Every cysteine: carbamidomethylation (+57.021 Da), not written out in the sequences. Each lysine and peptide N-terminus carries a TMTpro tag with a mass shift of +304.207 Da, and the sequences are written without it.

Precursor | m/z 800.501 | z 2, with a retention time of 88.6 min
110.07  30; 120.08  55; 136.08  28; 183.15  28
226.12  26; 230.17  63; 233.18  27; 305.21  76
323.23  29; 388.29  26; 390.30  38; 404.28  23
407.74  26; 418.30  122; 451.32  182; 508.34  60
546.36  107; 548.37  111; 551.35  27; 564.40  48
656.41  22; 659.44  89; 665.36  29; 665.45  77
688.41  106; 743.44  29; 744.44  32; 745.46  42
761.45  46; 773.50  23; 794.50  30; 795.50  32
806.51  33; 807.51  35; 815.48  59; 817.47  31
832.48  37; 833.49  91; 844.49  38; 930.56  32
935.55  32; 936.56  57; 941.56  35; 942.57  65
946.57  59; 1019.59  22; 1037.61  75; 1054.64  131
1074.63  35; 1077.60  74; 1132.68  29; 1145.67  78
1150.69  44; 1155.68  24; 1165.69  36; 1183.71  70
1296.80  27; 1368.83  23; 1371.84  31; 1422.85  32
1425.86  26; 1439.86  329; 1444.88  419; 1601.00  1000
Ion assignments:
m/z 451.32: y_1
m/z 564.40: y_2
m/z 665.45: y_3
m/z 794.50: y_4
m/z 941.56: y_5
m/z 1054.64: y_6
m/z 418.30: b_1
m/z 546.36: b_2
m/z 659.44: b_3
m/z 806.51: b_4
m/z 935.55: b_5
m/z 1165.69: y_7-NH3
m/z 390.30: a_1
m/z 120.08: imm(F)
m/z 305.21: whole tag
Peptide call: LQLFETLK (prob. 0.99)
Modified residues: only the fixed ones
Molecular formula: C63[13C]14H128N12[15N]4O19
Intensity explained: 23%
Cleavages seen: 7 of 7
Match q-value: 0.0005
From protein: threonine--tRNA ligase (Tars3, A0A8I6AAW1)
Position in protein: 124-131
Taxon: Rattus norvegicus
Observed mass: 1598.987 Da
Order not shown by the fragments: none

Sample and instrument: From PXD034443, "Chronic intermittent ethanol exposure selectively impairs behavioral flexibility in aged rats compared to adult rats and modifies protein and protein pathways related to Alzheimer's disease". Taxonomy: Rattus norvegicus. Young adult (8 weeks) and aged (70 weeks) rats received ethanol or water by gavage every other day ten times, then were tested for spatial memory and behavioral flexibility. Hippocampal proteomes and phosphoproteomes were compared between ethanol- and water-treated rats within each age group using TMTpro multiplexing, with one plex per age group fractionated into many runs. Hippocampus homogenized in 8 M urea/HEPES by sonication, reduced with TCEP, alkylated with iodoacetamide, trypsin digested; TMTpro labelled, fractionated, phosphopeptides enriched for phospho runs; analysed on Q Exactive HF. The sample: material: hippocampus; time: young adult (8 weeks old at start); tmt mix: ethanol gavage and water gavage rats; fraction: 19. Enzyme used for proteolysis: trypsin. Tandem mass spectra were obtained on Q Exactive HF.